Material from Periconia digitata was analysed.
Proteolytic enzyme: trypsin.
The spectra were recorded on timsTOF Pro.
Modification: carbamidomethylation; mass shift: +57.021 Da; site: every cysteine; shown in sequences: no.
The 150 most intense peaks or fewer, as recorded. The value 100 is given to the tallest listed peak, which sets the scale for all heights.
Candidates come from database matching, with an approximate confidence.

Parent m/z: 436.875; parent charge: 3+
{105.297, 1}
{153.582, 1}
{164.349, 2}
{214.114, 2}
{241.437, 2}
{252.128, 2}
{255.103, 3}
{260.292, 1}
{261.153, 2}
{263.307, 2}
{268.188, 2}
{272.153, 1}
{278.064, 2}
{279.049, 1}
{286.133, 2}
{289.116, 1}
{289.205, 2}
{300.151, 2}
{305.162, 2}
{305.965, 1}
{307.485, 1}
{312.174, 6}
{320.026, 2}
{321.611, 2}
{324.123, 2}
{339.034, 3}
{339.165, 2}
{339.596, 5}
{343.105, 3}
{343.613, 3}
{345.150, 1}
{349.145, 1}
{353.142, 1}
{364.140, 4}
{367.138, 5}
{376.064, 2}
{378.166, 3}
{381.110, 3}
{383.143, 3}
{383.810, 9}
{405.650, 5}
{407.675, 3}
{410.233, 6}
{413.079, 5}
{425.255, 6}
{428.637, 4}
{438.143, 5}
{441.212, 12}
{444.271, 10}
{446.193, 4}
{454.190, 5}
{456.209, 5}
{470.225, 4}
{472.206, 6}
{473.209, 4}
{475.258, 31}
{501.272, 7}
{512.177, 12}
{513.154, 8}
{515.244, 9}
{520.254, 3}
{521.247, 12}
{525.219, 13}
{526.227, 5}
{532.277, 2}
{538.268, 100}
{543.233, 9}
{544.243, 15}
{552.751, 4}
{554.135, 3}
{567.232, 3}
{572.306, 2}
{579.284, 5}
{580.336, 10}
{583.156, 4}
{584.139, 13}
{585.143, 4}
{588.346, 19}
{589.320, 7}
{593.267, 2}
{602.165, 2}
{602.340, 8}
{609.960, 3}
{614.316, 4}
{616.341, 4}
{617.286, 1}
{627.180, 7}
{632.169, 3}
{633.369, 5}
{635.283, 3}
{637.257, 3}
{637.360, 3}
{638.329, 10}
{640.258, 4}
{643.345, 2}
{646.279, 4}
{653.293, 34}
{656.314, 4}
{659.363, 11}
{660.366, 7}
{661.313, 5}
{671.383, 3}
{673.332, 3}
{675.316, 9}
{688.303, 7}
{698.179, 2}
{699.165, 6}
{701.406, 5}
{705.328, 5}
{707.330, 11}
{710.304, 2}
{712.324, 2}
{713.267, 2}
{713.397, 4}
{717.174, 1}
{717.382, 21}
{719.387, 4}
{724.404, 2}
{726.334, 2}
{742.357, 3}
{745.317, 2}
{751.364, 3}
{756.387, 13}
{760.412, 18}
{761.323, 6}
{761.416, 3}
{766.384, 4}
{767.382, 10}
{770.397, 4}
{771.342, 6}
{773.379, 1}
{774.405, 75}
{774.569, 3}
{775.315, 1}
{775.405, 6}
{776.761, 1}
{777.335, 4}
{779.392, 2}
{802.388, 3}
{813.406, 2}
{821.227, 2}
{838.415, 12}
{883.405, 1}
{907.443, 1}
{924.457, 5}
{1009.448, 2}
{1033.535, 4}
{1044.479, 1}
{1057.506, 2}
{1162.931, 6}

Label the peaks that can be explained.
  312.174 y(2)
  441.212 y(3)
  538.268 y(4)
  653.293 y(5)
  766.384 y(6)
  924.457 y(8)
  472.206 b(5)
  543.233 b(6)
  656.314 b(7)
  771.342 b(8)
  520.254 y(4)-H2O
  521.247 y(4)-NH3
  635.283 y(5)-H2O
  454.190 b(5)-H2O
  525.219 b(6)-H2O
  515.244 a(6)
  300.151 int ALD
  526.227 b(6)-H2O 13C

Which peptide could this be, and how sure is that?
- PASESALDPEHR (very strong)

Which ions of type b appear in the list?
b5, b6, b7 and b8.